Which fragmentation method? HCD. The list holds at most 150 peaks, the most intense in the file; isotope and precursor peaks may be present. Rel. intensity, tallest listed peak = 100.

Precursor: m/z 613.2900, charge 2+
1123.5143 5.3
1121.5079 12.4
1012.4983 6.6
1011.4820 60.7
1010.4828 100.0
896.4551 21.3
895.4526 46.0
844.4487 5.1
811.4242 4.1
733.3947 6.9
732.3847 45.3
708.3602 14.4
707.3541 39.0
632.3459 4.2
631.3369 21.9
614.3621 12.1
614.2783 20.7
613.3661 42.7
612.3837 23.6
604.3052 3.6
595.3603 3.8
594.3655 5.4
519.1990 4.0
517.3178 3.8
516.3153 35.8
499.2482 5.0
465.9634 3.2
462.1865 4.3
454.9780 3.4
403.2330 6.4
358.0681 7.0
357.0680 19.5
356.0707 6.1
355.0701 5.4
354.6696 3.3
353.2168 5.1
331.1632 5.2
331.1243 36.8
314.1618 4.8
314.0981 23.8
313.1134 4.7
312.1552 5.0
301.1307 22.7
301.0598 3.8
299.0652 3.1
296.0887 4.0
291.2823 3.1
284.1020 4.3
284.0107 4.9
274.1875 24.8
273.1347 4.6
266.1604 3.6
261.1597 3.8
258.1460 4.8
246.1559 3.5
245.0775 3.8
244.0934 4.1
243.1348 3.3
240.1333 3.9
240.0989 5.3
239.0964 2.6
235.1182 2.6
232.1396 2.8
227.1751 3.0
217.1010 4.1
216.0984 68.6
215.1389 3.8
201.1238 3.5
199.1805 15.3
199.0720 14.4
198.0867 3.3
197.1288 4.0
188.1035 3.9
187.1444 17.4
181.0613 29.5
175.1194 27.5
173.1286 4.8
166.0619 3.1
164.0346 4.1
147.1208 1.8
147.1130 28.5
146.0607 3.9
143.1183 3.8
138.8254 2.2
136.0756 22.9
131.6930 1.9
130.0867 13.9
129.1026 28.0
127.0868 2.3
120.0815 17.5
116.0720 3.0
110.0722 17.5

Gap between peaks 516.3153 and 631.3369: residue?
Between the peaks lies a gap of 115.0216, matching aspartate (D), for which the residue mass is 115.0269.

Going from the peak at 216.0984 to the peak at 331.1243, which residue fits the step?
Between the peaks lies a gap of 115.0259, matching aspartate (D), for which the residue mass is 115.0269.

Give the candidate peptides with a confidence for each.
SQDYTDLEVR (high, 99%)

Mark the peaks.
136.0756 is immonium Y, 175.1194 is y1, 188.1035 is a2, 198.0867 is b2-18, 199.0720 is b2-17, 215.1389 is internal LE-28, 216.0984 is b2, 217.1010 is b2 isotope, 243.1348 is internal LE, 244.0934 is internal QD, 274.1875 is y2, 313.1134 is b3-18, 314.0981 is b3-17, 331.1243 is b3, 403.2330 is y3, 516.3153 is y4, 517.3178 is y4 isotope, 631.3369 is y5, 632.3459 is y5 isotope, 732.3847 is y6, 733.3947 is y6 isotope, 895.4526 is y7, 896.4551 is y7 isotope, 1010.4828 is y8, 1011.4820 is y8 isotope, 1121.5079 is y9-17

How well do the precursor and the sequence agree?
Theoretical m/z = 613.2884, thus error = +2.6 ppm.